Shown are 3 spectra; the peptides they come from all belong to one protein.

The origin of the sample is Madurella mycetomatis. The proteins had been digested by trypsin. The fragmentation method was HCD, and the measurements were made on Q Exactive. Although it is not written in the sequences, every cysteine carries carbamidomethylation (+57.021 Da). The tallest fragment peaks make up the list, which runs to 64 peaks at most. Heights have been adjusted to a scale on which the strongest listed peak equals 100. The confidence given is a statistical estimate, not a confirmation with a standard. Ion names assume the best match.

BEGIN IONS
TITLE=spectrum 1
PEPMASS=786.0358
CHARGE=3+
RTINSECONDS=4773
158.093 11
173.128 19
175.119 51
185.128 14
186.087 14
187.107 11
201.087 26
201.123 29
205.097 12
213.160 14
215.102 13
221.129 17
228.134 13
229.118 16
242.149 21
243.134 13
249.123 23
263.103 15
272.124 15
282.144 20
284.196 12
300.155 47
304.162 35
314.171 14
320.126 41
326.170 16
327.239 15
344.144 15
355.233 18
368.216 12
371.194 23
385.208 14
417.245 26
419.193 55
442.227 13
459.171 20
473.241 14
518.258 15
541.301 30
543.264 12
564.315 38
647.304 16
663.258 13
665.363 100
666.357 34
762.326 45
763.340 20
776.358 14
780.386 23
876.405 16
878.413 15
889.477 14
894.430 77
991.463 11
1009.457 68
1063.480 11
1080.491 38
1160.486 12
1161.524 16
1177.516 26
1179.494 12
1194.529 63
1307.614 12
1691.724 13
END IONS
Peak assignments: y1-NH3 158.093 | int. IS-CO 173.128 | y1 175.119 | int. NA 186.087 | int. DV-CO 187.107 | int. IS 201.123 | int. GF 205.097 | int. DV 215.102 | int. TF-CO 221.129 | int. IN 228.134 | int. VE 229.118 | int. LE 243.134 | int. TF 249.123 | int. FD 263.103 | b3 304.162 | int. GFD 320.126 | int. DVE 344.144 | y3 417.245 | b4 419.193 | int. DVED 459.171 | b5 518.258 | y4 564.315 | b6 647.304 | y5 665.363 | b7 762.326 | y6 780.386 | y7-H2O 876.405 | y7 894.430 | y8-H2O 991.463 | y8 1009.457 | y9-NH3 1063.480 | y9 1080.491 | y10-NH3 1177.516 | y10 1194.529 | y11 1307.614 | b16 1691.724
Candidates: {"VGFDVEDISSINADNDTFLER": "99%"}

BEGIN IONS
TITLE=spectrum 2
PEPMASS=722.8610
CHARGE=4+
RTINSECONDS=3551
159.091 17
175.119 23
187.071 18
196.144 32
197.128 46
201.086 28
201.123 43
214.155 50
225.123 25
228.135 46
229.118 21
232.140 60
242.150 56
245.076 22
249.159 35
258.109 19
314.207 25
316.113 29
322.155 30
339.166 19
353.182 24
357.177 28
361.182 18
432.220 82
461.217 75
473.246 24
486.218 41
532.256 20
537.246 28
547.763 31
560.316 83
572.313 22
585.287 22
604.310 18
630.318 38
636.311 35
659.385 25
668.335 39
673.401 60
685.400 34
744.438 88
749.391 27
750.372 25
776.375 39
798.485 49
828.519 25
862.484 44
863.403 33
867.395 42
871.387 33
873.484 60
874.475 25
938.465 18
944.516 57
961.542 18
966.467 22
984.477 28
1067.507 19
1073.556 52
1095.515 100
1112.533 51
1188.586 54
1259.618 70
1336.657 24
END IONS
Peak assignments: y1 175.119 | int. AD 187.071 | int. EA 201.086 | int. EV-CO 201.123 | a2 214.155 | b2-NH3 225.123 | int. EV 229.118 | y2 232.140 | b2 242.150 | int. DE 245.076 | int. AEG 258.109 | int. ADE 316.113 | b3-NH3 353.182 | y3 361.182 | y4 432.220 | b9-H2O^2+ 547.763 | y5 560.316 | b10-H2O^2+ 604.310 | y12^2+ 630.318 | b11-H2O^2+ 668.335 | y6 673.401 | y7 744.438 | b7-NH3 867.395 | y8 873.484 | y9 944.516 | b8-NH3 966.467 | y10 1073.556 | b9-NH3 1095.515 | b9 1112.533 | y11 1188.586 | y12 1259.618 | b11-NH3 1336.657
Candidates: {"QIQNDREVELQYLADEAEALKAEGR": "90%"}

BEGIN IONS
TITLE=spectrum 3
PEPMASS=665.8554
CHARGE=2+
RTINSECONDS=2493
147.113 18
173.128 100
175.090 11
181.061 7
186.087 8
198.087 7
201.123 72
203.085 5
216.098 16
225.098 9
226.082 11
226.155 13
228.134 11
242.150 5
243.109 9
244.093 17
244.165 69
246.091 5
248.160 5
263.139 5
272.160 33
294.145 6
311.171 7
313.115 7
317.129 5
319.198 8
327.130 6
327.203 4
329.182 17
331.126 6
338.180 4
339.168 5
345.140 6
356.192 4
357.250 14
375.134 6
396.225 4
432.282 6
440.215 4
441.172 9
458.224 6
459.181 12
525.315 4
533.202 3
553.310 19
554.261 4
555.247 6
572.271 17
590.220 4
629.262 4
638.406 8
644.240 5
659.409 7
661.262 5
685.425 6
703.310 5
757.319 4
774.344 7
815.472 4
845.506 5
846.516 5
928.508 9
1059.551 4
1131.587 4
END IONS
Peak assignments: y1 147.113 | a2 173.128 | int. AM-CO 175.090 | int. SQ-H2O 198.087 | b2 201.123 | int. AM 203.085 | int. SQ 216.098 | int. NE-H2O 226.082 | y2-H2O 226.155 | int. QI 242.150 | int. NE 244.093 | y2 244.165 | int. MN 246.091 | b3 272.160 | int. SQI-H2O 311.171 | int. NES-H2O 313.115 | int. AMN 317.129 | int. ESQ-H2O 327.130 | int. SQI 329.182 | int. NES 331.126 | int. ESQ 345.140 | y3 357.250 | int. MNE 375.134 | int. ESQI 458.224 | int. NESQ 459.181 | b6-NH3 629.262 | y6 685.425 | y8 928.508 | y9 1059.551
Candidates: {"SLAMNESQIIPK": "99%"}
Probably co-isolated: QNLQSVVQIATK [z=2] - b2 243.109 | y2 248.160 | y3 319.198 | b3 356.192 | y4 432.282 | y6 659.409 | y8 845.506

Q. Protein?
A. Fatty acid synthase subunit alpha (MMYC01_208575, A0A175W1B6).